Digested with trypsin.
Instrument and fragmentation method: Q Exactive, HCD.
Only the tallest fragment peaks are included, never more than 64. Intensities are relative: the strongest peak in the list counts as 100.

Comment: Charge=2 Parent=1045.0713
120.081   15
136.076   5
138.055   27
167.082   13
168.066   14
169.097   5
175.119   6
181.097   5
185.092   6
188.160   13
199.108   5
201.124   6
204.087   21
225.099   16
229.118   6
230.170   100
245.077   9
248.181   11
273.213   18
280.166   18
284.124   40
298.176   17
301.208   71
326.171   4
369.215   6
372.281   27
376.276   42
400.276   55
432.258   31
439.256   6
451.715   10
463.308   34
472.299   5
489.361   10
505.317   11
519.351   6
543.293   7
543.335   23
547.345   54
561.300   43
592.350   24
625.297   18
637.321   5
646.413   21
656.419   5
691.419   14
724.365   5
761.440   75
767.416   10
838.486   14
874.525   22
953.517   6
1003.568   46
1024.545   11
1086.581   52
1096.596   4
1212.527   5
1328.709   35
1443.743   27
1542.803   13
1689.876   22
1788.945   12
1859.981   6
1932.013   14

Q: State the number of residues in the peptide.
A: Its length is 17 residues.

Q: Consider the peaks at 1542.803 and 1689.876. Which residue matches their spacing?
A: With a residue mass of 147.068, phenylalanine (F) matches the gap of 147.073.

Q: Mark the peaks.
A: y4 432.258, y5 +E 561.300, y10 1086.581, y12 +LE 1328.709, y13 +D 1443.743, y14 +V 1542.803, y15 +F 1689.876, y16 +V 1788.945, b1 +[+229.1629]-A 301.208, b2 +V 400.276, b3 +F 547.345, b4 +V 646.413, b5 +D 761.440, b6 +L 874.525, b7 +E 1003.568, y5-H2O 543.293, a1 273.213, a2 372.281, a3 519.351, PT-H2O internal 181.097, PT internal 199.108, TV internal 201.124, DL internal 229.118, DE internal 245.077, PTV-H2O internal 280.166, PTV internal 298.176, imm. F 120.081, intact tag 230.170

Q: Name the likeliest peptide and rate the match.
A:
* [+229.1629]-AVFVDLEPTVIDEVRTG - 0.99

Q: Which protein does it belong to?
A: Tubulin alpha-1A chain (TUBA1A, Q71U36), residues 65 to 81 (shared; other genes: 2).

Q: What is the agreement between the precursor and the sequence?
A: The mass error is -1.2 ppm, as the calculated m/z is 1045.0726.

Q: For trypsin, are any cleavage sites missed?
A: Uncut after R15; total 1.